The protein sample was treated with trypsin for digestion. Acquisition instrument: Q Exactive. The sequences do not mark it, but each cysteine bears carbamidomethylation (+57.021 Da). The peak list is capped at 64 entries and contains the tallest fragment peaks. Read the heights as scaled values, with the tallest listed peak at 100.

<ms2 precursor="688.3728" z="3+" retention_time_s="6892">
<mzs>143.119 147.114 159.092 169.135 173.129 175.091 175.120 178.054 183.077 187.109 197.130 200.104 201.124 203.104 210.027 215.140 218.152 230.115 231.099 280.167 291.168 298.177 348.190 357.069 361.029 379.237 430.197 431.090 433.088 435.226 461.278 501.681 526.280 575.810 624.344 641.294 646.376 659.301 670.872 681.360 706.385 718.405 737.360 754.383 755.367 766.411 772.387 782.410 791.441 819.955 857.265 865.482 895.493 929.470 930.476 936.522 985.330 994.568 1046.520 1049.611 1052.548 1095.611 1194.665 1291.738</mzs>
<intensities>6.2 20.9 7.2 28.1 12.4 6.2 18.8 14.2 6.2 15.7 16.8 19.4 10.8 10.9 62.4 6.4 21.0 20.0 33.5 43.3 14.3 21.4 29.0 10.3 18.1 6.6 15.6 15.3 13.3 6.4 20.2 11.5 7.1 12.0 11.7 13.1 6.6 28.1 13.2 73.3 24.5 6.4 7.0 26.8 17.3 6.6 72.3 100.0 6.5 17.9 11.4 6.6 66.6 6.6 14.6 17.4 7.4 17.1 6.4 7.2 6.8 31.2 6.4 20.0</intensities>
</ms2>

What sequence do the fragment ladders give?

The precursor at m/z 688.3728 with charge 3+ has a neutral mass of 2062.097 Da.

y series from the C-terminal end, starting value H2O + H+ (19.018):
y1 147.114: +128.096 = K
y3 291.168: +144.054 = possibly G + S (order not shown)
y4 348.190: +57.022 = G
y5 461.278: +113.088 = L/I
y6 624.344: +163.066 = Y
y7 681.360: +57.016 = G
y8 782.410: +101.050 = T
y9 895.493: +113.083 = L/I
y10 994.568: +99.075 = V
y11 1095.611: +101.043 = T
y12 1194.665: +99.054 = V
y13 1291.738: +97.073 = P
Spacing between the final y ion and MH+: 771.37 = a gap of unknown composition

Series: b; read from: N-terminus; start: a proton (1.007):
b2 231.099: +230.092 = possibly E + T, or M + V (order not shown)
b4 430.197: +199.098 = possibly A + Q (order not shown)
b6 659.301: +229.104 = possibly Q + T (order not shown)
b7 772.387: +113.086 = L/I

From these steps alone: {230.092}{199.098}{229.104}LPVTVLTGYLG{144.054}K. L stands for leucine or isoleucine, which have the same mass.

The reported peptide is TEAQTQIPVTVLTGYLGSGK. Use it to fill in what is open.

Gap 230.092 -> TE (230.090)
Gap 199.098 -> AQ (199.096)
Gap 229.104 -> TQ (229.106)
Gap 144.054 -> SG (144.053)
The peptide's calculated mass is 2062.095 Da.

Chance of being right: 99%
Peak assignments: 147.114 -> y1, 291.168 -> y3, 348.190 -> y4, 461.278 -> y5, 624.344 -> y6, 681.360 -> y7, 782.410 -> y8, 895.493 -> y9, 994.568 -> y10, 1095.611 -> y11, 1194.665 -> y12, 1291.738 -> y13, 646.376 -> y13++, 231.099 -> b2, 430.197 -> b4, 659.301 -> b6, 772.387 -> b7, 187.109 -> y2-NH3, 641.294 -> b6-H2O, 754.383 -> b7-H2O, 755.367 -> b7-NH3, 1052.548 -> b10-NH3, 203.104 -> a2, 169.135 -> int. PV-CO, 173.129 -> int. VT-CO, 197.130 -> int. PV, 200.104 -> int. AQ, 201.124 -> int. VT, 215.140 -> int. LT, 230.115 -> int. QT, 280.167 -> int. PVT-H2O, 298.177 -> int. PVT, 435.226 -> int. LTGY